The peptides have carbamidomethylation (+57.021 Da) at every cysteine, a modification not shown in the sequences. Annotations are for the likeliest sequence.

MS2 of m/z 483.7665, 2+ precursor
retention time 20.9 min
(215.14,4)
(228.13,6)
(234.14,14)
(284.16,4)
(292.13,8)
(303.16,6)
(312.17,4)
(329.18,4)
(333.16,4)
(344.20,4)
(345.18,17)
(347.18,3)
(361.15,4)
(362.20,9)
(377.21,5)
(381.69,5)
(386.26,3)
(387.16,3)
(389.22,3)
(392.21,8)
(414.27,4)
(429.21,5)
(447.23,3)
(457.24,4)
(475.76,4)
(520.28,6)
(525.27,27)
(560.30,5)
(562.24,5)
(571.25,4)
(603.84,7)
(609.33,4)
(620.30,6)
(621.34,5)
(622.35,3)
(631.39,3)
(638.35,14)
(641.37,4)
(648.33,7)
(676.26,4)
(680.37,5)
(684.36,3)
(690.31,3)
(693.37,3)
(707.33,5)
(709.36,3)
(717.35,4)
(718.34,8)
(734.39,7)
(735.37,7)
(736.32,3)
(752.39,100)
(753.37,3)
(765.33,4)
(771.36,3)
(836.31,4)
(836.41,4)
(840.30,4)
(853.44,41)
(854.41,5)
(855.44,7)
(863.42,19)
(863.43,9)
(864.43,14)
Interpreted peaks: 234.14 is y2, 362.20 is y3, 525.27 is y4, 638.35 is y5, 752.39 is y6, 853.44 is y7, 215.14 is b2, 329.18 is b3, 344.20 is y3-H2O, 345.18 is y3-NH3, 734.39 is y6-H2O, 735.37 is y6-NH3, 836.41 is y7-NH3, 228.13 is int(NL), 292.13 is int(YQ)
Plausible peptides:
- LTNLYQSK - 0.99
Calculated monoisotopic mass: 965.5182 Da
Precursor error: +0.3 ppm
Intensity explained: 52%
Bond coverage: 6 of 7

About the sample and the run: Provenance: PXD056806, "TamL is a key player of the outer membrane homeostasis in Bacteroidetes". In terms of species, the sample is from Flavobacterium johnsoniae. The study asks what the TamA-like lipoprotein TamL does in the Bacteroidota Flavobacterium johnsoniae, using an IPTG-controlled TamL depletion strain. Cells were grown with IPTG (TamL expressed) or without it (TamL depleted), and outer membrane fractions and outer membrane vesicles were compared by label-free proteomics, with lipidomics and pull-downs as further analyses. Enzyme: trypsin. Which instrument? timsTOF Pro.